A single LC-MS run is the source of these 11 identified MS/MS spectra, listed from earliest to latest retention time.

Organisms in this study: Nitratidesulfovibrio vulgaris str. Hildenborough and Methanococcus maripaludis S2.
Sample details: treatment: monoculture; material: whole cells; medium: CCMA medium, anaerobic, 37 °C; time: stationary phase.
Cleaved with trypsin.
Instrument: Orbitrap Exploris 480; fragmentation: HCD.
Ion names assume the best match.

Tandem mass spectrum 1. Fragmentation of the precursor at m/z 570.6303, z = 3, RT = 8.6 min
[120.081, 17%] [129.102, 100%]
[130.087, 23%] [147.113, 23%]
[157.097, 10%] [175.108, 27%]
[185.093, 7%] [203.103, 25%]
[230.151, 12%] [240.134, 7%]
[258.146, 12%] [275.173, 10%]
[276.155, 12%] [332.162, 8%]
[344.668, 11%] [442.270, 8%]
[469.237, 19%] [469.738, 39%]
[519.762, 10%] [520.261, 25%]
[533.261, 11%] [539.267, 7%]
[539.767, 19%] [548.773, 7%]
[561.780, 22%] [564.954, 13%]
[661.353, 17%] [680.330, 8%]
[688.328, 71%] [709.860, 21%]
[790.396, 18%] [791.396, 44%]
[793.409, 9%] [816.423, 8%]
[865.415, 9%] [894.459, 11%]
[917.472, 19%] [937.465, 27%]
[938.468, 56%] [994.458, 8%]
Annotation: y1 +K at 147.113 | y3 +GA at 275.173 | y7 at 688.328 | y7^2 at 344.668 | y8 +K at 816.423 | y9 +T at 917.472 | y14^2 at 709.860 | y15^2 +Y at 791.396 | b6 at 680.330 | b7 +I at 793.409 | b8 +T at 894.459 | y1-18 at 129.102 | y1-17 at 130.087 | y3-17 at 258.146 | b3-17 at 332.162 | precursor-17^3 at 564.954
Matches: {"KYGETTITKPSNDGAK": "99%"}
Monoisotopic mass: 1708.8632 Da
Order not shown by the fragments: G3-T6, P10-D13, G14-A15

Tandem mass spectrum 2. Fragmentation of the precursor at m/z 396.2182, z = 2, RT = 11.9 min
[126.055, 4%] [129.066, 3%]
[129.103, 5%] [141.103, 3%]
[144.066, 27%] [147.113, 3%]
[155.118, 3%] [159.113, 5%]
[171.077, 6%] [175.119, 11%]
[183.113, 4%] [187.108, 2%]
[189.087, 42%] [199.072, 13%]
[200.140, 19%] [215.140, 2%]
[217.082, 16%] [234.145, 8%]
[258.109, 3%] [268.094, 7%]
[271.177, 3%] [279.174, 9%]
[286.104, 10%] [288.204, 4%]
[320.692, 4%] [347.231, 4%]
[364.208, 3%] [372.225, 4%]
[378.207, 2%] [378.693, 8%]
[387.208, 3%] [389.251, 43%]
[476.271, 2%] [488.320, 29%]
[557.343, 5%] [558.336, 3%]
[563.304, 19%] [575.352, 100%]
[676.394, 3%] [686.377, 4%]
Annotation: y1 +R at 175.119 | y2 +I at 288.204 | y3 +T at 389.251 | y4 +V at 488.320 | y5 +S at 575.352 | y6 +T at 676.394 | b2 +DT at 217.082 | y2-17 at 271.177 | y3-17 at 372.225 | y5-18 at 557.343 | y5-18^2 at 279.174 | b2-18 at 199.072 | b3-18 at 286.104 | a2 at 189.087 | precursor-18^2 at 387.208 | SV-28 internal at 159.113 | SV internal at 187.108 | TI internal at 215.140
Matches: {"DTSVTIR": "99%"}
Monoisotopic mass: 790.4185 Da
Order not shown by the fragments: none

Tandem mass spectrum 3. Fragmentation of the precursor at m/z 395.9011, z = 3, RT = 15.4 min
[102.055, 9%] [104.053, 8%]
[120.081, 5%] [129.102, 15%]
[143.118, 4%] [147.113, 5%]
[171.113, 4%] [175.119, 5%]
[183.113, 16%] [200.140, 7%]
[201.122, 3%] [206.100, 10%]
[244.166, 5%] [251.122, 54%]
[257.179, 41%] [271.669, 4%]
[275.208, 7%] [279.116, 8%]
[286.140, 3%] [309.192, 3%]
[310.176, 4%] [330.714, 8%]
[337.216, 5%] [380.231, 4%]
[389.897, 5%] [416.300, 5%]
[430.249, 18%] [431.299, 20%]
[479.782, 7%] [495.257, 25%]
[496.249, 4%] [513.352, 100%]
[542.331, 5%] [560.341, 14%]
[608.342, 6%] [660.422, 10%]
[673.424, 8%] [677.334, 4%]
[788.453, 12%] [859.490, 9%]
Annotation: y1 +K at 147.113 | y2 +K at 275.208 | y4 +GV at 431.299 | y5 +E at 560.341 | y6 +L at 673.424 | y6^2 at 337.216 | y7 +D at 788.453 | y8 +A at 859.490 | y8^2 at 430.249 | y9^2 +V at 479.782 | y1-18 at 129.102 | y5-18 at 542.331 | y5-18^2 at 271.669 | b3-18 at 309.192 | b3-17 at 310.176 | b4-18 at 380.231 | b5-18 at 495.257 | b6-18 at 608.342 | a2 at 200.140 | precursor-18^3 at 389.897 | VAD internal at 286.140 | imm(E) at 102.055
Matches: {"QVVADLEGVKK": "99%"}
Monoisotopic mass: 1184.6765 Da
Order not shown by the fragments: Q1-V2, G8-V9

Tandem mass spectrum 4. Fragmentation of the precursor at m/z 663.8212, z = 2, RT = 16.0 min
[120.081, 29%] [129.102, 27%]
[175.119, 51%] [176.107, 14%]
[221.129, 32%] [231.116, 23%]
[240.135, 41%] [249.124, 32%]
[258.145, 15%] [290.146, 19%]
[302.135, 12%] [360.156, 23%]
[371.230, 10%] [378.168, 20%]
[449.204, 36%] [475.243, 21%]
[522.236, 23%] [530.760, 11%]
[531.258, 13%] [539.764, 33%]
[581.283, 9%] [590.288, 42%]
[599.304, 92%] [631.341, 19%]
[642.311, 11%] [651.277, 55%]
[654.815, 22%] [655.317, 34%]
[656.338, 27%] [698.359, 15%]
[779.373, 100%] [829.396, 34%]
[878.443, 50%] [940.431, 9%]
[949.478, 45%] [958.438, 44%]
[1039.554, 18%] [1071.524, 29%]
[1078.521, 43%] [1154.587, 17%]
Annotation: y1 +R at 175.119 | y2 +D at 290.146 | y4 +MT at 522.236 | y5 +E at 651.277 | y6 +K at 779.373 | y7 +V at 878.443 | y8 +A at 949.478 | y8^2 at 475.243 | y9 +E at 1078.521 | y9^2 at 539.764 | y10^2 +T at 590.288 | b2 +FT at 249.124 | b3 +E at 378.168 | b4 +A at 449.204 | y9-18^2 at 530.760 | y10-18^2 at 581.283 | b2-18 at 231.116 | b3-18 at 360.156 | a2 at 221.129 | precursor-18^2 at 654.815 | KE-18 internal at 240.135 | KE internal at 258.145 | TEA internal at 302.135 | imm(F) at 120.081 | y9-18^2 isotope at 531.258 | precursor-18^2 isotope at 655.317
Matches: {"FTEAVKEMTDR": "99%"}
Monoisotopic mass: 1325.6286 Da
Order not shown by the fragments: M8-T9

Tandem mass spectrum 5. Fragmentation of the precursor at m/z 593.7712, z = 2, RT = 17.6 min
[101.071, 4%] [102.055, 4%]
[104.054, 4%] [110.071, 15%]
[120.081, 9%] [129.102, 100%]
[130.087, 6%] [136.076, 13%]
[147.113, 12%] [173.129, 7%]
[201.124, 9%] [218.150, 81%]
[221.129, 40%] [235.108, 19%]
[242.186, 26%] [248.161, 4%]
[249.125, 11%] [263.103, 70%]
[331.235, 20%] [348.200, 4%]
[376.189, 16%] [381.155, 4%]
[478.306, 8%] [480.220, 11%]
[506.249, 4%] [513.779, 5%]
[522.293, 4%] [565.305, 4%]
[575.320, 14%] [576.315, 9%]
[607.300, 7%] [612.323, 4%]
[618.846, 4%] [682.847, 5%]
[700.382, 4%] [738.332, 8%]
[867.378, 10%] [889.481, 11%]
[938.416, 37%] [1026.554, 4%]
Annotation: y1 +K at 147.113 | y4 +TEE at 506.249 | y5 +T at 607.300 | y6 +M at 738.332 | y7 +E at 867.378 | y8 +A at 938.416 | b2 +TF at 249.125 | y1-18 at 129.102 | y1-17 at 130.087 | a2 at 221.129 | imm(E) at 102.055 | imm(M) at 104.054 | imm(F) at 120.081
Matches: {"TFAEMTTEEK": "99%"}
Monoisotopic mass: 1185.5224 Da
Order not shown by the fragments: T1-F2, T7-E9

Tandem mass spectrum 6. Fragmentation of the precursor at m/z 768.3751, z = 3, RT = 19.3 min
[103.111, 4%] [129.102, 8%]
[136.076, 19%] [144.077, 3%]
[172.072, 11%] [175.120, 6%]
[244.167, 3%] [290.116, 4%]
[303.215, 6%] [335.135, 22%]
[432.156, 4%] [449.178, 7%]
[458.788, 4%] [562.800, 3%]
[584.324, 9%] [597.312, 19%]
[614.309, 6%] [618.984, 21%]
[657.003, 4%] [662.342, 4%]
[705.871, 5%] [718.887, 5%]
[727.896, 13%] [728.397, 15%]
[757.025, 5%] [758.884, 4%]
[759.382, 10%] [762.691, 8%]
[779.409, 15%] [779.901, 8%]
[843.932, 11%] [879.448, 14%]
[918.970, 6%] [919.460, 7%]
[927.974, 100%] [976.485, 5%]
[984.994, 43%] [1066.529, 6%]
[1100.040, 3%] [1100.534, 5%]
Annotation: y1 +R at 175.120 | y2 +K at 303.215 | y7^2 at 458.788 | y11^2 at 705.871 | y12^2 +F at 779.409 | y13^2 +E at 843.932 | y14^2 +A at 879.448 | y15^2 +P at 927.974 | y16^2 +N at 984.994 | y16^3 at 657.003 | y17^2 +Y at 1066.529 | b2 +NG at 172.072 | b3 +Y at 335.135 | b4 +N at 449.178 | y15-18^2 at 918.970 | y15-17^2 at 919.460 | y16-17^2 at 976.485 | b4-17 at 432.156 | a2 at 144.077 | precursor-17^3 at 762.691 | imm(Y) at 136.076
Matches: {"NGYNPAEFSEYDKSRLEKR": "99%"}
Monoisotopic mass: 2302.0978 Da
Order not shown by the fragments: N1-G2, S9-D12, K13-E17

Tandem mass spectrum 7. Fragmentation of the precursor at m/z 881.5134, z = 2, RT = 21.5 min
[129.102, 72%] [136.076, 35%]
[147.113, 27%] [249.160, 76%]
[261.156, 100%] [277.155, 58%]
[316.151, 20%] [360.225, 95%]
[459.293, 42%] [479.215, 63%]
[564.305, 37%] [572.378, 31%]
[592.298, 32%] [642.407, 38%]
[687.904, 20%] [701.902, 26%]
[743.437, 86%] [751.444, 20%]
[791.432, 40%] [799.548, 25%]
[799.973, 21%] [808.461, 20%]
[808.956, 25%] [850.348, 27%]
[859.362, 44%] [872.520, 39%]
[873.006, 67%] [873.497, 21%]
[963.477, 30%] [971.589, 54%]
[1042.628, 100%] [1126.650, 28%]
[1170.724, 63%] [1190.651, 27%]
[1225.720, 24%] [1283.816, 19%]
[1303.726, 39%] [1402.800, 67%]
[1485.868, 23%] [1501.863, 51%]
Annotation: y1 +K at 147.113 | y2 +N at 261.156 | y3 +V at 360.225 | y4 +V at 459.293 | y5 +L at 572.378 | y7 +KV at 799.548 | y9 +GD at 971.589 | y10 +A at 1042.628 | y11 +K at 1170.724 | y12 +L at 1283.816 | y12^2 at 642.407 | y14 +SD at 1485.868 | y14^2 at 743.437 | y15^2 +L at 799.973 | b2 +YL at 277.155 | b4 +SD at 479.215 | b5 +L at 592.298 | b7 +KA at 791.432 | b9 +GD at 963.477 | b11 +KV at 1190.651 | b12 +L at 1303.726 | b13 +V at 1402.800 | b13^2 at 701.902 | b14 +V at 1501.863 | b15^2 +N at 808.461 | y1-18 at 129.102 | a2 at 249.160 | a5 at 564.305 | precursor-17^2 at 873.006 | LSD internal at 316.151 | imm(Y) at 136.076 | b15^2 isotope at 808.956
Matches: {"YLSDLKAGDKVLVVNK": "99%"}
Monoisotopic mass: 1761.0036 Da
Order not shown by the fragments: S3-D4, G8-D9, K10-V11

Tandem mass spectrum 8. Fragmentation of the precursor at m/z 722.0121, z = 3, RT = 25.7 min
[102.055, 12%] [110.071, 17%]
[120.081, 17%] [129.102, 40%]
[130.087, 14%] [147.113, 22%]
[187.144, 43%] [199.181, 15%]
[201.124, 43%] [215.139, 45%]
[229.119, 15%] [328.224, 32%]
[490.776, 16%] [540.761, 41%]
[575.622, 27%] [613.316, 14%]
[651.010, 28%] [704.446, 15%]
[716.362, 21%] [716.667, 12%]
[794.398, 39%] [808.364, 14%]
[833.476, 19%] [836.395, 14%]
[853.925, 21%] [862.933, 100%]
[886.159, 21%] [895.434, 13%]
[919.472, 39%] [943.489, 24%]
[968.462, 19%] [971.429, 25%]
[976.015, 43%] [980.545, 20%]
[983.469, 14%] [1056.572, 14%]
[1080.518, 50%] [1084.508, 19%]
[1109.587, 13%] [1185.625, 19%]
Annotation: y1 +K at 147.113 | y7 at 836.395 | y8 +F at 983.469 | y9 +P at 1080.518 | y9^2 at 540.761 | y16^2 at 968.462 | b2 +DI at 229.119 | b7 at 808.364 | b8 +Y at 971.429 | b9 +L at 1084.508 | y1-18 at 129.102 | y1-17 at 130.087 | y15-17^2 at 895.434 | a2 at 201.124 | imm(E) at 102.055 | imm(H) at 110.071 | imm(F) at 120.081
Matches: {"DIEQNHAYLPFSERDMAK": "90%"}
Monoisotopic mass: 2163.0055 Da
Order not shown by the fragments: D1-I2, E3-A7, S12-A17
Probable second peptide in the scan: TLLIHSDYLEFEAKEKTK/3 at m/z 722.39, with b2 at 215.139 | b3 at 328.224 | y7 at 833.476 | b8 at 943.489 | y8 at 980.545 | b9 at 1056.572 | y9 at 1109.587 | b10 at 1185.625

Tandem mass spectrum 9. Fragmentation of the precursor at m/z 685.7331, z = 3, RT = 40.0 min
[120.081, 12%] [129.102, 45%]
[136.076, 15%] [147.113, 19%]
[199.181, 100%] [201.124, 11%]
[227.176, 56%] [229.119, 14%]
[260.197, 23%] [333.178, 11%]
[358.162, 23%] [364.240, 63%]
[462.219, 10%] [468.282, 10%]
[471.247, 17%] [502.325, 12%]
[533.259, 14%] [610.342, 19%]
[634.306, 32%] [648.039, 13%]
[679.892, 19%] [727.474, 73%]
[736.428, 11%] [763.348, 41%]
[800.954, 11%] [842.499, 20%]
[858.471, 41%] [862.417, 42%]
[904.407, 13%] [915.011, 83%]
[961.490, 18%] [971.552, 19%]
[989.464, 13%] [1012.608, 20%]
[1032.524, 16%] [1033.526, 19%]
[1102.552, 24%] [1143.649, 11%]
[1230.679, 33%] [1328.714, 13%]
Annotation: y1 +K at 147.113 | y2 +L at 260.197 | y4 +LE at 502.325 | y6 +PK at 727.474 | y6^2 at 364.240 | y7 +D at 842.499 | y9 +GI at 1012.608 | y10 +M at 1143.649 | y11 +S at 1230.679 | y12^2 +K at 679.892 | y13^2 +L at 736.428 | y14^2 +E at 800.954 | y15^2 +D at 858.471 | y16^2 +L at 915.011 | y16^3 at 610.342 | y17^2 +L at 971.552 | y17^3 at 648.039 | b2 +LL at 227.176 | b12 at 1328.714 | y1-18 at 129.102 | a2 at 199.181 | LD-28 internal at 201.124 | LD internal at 229.119 | LDE internal at 358.162 | PKLE internal at 468.282 | LLDE internal at 471.247
Matches: {"LLLDELKSMGIDPKLELK": "99%"}
Monoisotopic mass: 2054.1697 Da
Order not shown by the fragments: G10-I11, P13-K14, L15-E16
Probable second peptide in the scan: AGSFTVEETVAVVETAEGEK/3 at m/z 685.01, with y3 at 333.178 | y4 at 462.219 | y5 at 533.259 | y6 at 634.306 | y7 at 763.348 | y8 at 862.417 | y9 at 961.490 | y10 at 1032.524

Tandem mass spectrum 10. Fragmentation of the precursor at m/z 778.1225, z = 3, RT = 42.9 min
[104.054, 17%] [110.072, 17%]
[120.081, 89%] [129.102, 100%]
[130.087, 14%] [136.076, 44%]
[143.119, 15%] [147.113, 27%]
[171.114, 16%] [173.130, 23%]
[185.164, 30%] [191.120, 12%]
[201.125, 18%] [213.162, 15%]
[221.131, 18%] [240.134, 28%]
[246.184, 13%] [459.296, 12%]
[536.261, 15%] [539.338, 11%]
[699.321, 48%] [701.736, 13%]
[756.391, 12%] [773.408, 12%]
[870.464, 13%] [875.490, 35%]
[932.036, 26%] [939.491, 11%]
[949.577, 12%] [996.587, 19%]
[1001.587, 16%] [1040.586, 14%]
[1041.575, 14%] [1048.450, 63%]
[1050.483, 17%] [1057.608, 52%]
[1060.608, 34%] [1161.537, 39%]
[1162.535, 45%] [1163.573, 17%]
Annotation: y1 +K at 147.113 | y8 at 949.577 | y9^2 +K at 539.338 | y15^2 at 875.490 | y16^2 +I at 932.036 | y18^2 +EK at 1060.608 | b2 +LV at 213.162 | y1-18 at 129.102 | y1-17 at 130.087 | a2 at 185.164 | imm(Y) at 136.076
Matches: {"LVEKISVDEIEKIVKAVYEK": "90%"}
Monoisotopic mass: 2331.3301 Da
Order not shown by the fragments: L1-V2, E3-K4, S6-E11, I13-E19

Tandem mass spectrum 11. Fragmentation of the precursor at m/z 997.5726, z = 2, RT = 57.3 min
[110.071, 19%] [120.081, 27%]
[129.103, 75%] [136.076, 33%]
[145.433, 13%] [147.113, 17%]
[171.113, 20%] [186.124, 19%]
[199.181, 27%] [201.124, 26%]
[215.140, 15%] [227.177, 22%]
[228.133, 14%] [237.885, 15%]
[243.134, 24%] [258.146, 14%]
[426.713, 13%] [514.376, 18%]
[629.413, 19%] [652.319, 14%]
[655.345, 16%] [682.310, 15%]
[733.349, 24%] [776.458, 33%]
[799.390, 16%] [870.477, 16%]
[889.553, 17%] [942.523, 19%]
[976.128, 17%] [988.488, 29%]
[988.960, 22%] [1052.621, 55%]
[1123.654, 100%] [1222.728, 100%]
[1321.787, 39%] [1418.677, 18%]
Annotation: y4 at 514.376 | y5 +D at 629.413 | y6 +F at 776.458 | y7 +L at 889.553 | y8 +Y at 1052.621 | y9 +A at 1123.654 | y10 +V at 1222.728 | y11 +V at 1321.787 | b2 +LL at 227.177 | b9 at 942.523 | b6-18 at 655.345 | a2 at 199.181 | VA internal at 171.113 | LT internal at 215.140 | imm(F) at 120.081 | imm(Y) at 136.076
Matches: {"LLTDTEVVAYLFDLLIR": "99%"}
Monoisotopic mass: 1993.1136 Da
Order not shown by the fragments: T3-E6, L14-R17